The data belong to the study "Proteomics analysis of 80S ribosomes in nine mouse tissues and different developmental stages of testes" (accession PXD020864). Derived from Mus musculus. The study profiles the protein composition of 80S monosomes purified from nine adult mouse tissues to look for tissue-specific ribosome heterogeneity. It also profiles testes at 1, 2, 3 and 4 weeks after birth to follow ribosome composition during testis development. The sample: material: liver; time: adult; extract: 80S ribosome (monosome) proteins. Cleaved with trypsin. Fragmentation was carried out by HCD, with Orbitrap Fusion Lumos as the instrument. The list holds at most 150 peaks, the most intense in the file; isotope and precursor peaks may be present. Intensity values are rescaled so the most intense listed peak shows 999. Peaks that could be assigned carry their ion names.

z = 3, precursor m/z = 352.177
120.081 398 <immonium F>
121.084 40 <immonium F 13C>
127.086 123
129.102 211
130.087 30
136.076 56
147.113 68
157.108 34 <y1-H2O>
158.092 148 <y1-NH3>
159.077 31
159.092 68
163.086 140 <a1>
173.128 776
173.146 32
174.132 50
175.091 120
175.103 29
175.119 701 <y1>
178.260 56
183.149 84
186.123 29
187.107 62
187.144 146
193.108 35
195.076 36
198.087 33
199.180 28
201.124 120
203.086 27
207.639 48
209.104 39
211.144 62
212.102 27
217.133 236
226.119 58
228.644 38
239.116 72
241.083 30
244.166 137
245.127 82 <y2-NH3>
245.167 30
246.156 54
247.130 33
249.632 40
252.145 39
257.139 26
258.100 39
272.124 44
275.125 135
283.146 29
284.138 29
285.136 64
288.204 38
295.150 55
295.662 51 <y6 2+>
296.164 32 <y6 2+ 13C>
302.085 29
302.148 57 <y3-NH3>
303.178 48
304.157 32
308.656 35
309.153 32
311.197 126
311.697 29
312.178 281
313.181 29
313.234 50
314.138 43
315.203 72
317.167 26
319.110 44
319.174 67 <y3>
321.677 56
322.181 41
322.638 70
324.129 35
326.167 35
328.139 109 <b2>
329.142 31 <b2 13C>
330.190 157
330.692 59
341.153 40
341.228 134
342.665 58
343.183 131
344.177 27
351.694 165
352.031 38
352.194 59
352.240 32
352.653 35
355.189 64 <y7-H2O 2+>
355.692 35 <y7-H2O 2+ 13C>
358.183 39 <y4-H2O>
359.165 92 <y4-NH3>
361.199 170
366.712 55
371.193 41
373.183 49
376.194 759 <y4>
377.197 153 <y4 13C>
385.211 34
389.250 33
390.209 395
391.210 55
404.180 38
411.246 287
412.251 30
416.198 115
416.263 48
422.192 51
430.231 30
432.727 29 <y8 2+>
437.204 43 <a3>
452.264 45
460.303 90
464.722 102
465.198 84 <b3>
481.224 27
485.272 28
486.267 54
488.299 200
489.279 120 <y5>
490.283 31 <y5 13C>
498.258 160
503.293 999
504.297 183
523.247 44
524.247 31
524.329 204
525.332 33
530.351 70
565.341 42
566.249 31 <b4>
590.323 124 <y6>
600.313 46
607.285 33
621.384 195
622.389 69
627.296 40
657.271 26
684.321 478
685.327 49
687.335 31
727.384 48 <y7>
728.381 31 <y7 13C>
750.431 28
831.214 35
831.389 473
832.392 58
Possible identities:
#1 (+43.01)-FHHTIGGSR: 70%
#2 something unlisted: 30%